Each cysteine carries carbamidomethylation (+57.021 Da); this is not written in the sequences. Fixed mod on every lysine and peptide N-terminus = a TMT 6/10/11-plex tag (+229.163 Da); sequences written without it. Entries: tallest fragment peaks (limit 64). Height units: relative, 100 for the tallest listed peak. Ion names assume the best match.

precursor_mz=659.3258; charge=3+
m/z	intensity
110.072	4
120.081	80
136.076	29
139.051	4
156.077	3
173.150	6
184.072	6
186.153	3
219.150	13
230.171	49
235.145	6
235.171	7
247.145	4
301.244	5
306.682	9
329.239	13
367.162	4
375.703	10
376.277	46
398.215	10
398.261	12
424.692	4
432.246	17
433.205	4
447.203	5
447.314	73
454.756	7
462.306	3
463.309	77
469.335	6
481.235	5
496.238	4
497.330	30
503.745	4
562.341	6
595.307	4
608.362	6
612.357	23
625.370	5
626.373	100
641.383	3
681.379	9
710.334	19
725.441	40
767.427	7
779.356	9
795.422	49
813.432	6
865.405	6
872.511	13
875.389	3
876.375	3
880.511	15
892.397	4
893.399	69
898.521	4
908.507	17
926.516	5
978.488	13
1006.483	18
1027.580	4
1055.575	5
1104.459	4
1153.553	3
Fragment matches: 376.277 is y1, 463.309 is y2, 626.373 is y3, 725.441 is y4, 872.511 is y5, 329.239 is b1, 496.238 is b2, 595.307 is b3, 710.334 is b4, 1104.459 is b7, 608.362 is y3-H2O, 398.261 is b2-H3PO4, 497.330 is b3-H3PO4, 612.357 is b4-H3PO4, 779.356 is b5-H3PO4, 893.399 is b6-H3PO4, 1006.483 is b7-H3PO4, 1153.553 is b8-H3PO4, 301.244 is a1, 219.150 is int(FV-CO), 247.145 is int(FV), 120.081 is immonium F, 136.076 is immonium Y, 230.171 is whole tag
Best candidate: VS(ph)VDS(ph)NLFVYSK, confident
Monoisotopic mass: 1974.9511 Da; Error: +2.3 ppm; Matched intensity: 65%; Organism: Mus musculus

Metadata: Sample species: Mus musculus. Conditions of this sample: strain: C57BL/6J; material: pancreatic islets.